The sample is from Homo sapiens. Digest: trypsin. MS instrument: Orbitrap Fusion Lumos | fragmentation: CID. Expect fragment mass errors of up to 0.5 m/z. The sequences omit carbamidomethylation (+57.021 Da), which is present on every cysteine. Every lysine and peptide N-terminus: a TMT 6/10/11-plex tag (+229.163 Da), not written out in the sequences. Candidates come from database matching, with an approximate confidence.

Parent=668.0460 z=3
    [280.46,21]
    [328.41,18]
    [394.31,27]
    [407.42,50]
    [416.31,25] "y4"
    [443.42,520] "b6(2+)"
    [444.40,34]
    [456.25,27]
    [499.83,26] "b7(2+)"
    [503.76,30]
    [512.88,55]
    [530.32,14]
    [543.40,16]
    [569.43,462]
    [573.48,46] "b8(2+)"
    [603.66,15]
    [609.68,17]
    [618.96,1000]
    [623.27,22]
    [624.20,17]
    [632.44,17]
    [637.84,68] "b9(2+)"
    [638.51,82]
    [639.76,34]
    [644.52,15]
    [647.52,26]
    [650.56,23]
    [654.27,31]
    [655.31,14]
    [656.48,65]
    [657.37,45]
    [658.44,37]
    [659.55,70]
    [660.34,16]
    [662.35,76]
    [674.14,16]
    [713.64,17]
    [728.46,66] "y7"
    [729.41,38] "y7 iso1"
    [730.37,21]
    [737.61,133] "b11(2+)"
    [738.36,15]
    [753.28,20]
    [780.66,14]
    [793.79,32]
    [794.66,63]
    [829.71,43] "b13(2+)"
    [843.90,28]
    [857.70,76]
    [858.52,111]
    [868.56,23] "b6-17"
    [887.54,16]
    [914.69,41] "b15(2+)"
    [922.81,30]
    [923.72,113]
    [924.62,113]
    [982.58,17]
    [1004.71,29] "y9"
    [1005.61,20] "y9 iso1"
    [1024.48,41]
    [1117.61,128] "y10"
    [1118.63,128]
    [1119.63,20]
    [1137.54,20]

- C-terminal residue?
  It is arginine (R).

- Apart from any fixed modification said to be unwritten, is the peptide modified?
  Nope.

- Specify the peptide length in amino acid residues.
  16 amino acid residues.

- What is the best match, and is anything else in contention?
  SSRLPDIFEAQIAGLR
Confidence in the match: very high, 99%

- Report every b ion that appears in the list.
  b6, b7, b8, b9, b11, b13 and b15.

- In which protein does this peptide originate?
  Keratin, type II cytoskeletal 7 (KRT7, P08729), residues 134 to 149.